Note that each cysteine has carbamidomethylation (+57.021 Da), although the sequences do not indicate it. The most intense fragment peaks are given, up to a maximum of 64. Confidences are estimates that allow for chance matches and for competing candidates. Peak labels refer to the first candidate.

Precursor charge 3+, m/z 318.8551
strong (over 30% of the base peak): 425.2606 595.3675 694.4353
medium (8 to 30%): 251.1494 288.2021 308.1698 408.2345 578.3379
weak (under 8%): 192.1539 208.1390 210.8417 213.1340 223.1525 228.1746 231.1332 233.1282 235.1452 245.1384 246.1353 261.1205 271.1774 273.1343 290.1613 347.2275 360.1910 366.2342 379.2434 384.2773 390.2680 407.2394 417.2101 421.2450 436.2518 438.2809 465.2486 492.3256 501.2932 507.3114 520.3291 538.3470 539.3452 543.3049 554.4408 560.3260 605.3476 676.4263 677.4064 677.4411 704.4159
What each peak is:
213.1340 → y3++
223.1525 → int IH-CO
233.1282 → a2+
251.1494 → int IH
261.1205 → b2+
271.1774 → y2-NH3+
288.2021 → y2+
308.1698 → int GIH
360.1910 → b3+
407.2394 → int VGIH
408.2345 → y3-NH3+
417.2101 → b4+
425.2606 → y3+
538.3470 → y4+
578.3379 → y5-NH3+
595.3675 → y5+
677.4064 → y6-NH3+
694.4353 → y6+
Top candidate: PYVGIHLR [0.99]
Calculated mass: 953.5447 Da; Error: -1.3 ppm; Intensity explained: 78%; Order not fixed by the main ion series: P1-Y2, L7-R8

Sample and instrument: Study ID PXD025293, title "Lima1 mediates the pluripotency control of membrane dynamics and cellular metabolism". Sample species: Mus musculus. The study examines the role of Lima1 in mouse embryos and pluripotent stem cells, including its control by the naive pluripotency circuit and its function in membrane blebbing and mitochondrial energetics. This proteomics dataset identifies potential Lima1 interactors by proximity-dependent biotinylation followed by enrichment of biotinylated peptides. Proximity-biotinylated lysates (1 mg) digested with LysC/trypsin; biotinylated peptides enriched with anti-biotin antibody beads; C18 Stage tips; nanoElute C18 90 min gradient; timsTOF Pro positive mode PASEF. Sample conditions: treatment: proximity-dependent biotinylation of Lima1 interactors; extract: anti-biotin antibody enrichment of biotinylated peptides. Cleaved with trypsin. Source instrument: timsTOF Pro. Note that fragments of known charge are reported as if singly charged.